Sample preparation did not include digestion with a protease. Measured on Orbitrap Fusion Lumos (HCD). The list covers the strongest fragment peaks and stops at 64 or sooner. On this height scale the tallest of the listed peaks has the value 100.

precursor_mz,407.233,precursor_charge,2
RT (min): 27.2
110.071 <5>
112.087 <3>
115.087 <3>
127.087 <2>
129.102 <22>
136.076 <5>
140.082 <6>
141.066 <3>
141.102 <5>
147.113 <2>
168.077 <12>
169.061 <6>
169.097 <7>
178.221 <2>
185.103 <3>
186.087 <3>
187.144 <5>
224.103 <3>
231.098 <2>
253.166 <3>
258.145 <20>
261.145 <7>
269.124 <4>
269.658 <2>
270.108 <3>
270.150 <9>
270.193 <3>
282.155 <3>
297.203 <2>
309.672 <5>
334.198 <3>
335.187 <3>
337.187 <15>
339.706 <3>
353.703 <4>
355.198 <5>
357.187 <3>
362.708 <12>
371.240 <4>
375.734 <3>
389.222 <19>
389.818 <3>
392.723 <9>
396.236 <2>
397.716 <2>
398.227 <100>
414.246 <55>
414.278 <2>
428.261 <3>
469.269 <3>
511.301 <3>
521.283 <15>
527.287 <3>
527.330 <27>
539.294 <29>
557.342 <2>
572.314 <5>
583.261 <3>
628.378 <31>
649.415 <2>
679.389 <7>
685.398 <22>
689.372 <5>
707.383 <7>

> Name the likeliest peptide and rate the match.
QGTIRPAA
Confidence: 0.99
Alternative assignments: none

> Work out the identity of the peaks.
112.087,imm. R-NH3
141.102,internal-PA-CO
168.077,b2-H2O
169.061,b2-NH3
169.097,internal-PA
186.087,b2
258.145,y3
269.124,b3-H2O
269.658,b5-H2O(2+)
270.108,b3-NH3
270.150,b5-NH3(2+)
270.193,internal-IR
334.198,y7-H2O(2+)
353.703,b7-H2O(2+)
362.708,b7(2+)
371.240,internal-TIR
396.236,y4-H2O
398.227,precursor-H2O(2+)
414.246,y4
428.261,internal-GTIR
527.330,y5
539.294,b5-NH3
628.378,y6
685.398,y7
707.383,b7-NH3

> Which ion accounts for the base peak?
m/z 398.227 is identified as precursor-H2O(2+), representing the whole peptide after loss of water.

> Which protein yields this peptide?
Annexin A7 (ANXA7, P20073), residues 176 to 183.

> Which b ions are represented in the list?
b2 and b7.